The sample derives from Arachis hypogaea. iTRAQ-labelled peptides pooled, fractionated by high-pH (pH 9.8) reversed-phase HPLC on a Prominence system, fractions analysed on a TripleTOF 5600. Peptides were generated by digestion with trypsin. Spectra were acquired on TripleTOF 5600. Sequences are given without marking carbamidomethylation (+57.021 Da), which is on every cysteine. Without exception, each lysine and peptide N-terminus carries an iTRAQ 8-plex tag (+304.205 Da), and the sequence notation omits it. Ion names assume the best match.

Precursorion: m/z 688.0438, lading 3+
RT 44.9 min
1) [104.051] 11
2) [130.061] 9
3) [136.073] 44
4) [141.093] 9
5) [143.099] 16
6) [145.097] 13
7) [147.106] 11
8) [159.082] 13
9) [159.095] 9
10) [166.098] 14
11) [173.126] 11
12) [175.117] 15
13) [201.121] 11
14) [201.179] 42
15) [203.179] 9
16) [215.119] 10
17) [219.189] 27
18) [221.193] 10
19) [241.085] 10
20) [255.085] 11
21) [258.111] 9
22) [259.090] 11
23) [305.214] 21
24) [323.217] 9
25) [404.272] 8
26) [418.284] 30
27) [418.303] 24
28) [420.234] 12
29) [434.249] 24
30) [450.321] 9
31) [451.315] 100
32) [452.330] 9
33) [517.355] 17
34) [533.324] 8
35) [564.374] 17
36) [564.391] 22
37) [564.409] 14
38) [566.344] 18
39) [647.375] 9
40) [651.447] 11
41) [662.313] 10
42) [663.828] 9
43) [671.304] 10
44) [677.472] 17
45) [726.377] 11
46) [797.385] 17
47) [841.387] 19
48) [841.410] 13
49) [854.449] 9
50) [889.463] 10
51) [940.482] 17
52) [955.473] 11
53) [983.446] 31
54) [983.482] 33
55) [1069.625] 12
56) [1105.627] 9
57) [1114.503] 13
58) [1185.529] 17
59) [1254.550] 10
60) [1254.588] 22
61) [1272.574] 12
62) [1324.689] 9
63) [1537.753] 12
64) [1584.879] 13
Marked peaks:
y1	451.315
y2	564.409
y3	677.472
b1	434.249
b4	797.385
b6	983.446
b7	1114.503
b8	1185.529
b9	1272.574
b9-H2O	1254.550
imm(M)	104.051
Putative peptide: ETFDGEMASLLLK
Posterior probability: 0.99
Formula: C78[13C]14H152N20[15N]2O28S | Monoisotopic mass: 2061.1278 Da | Bonds covered: 9 of 12 | Source protein: Aldehyde dehydrogenase (Ahy_A03g012221, A0A445DSU1) | Position in protein: 62-74 | Species: Arachis hypogaea | Precursor neutral mass: 2061.110 Da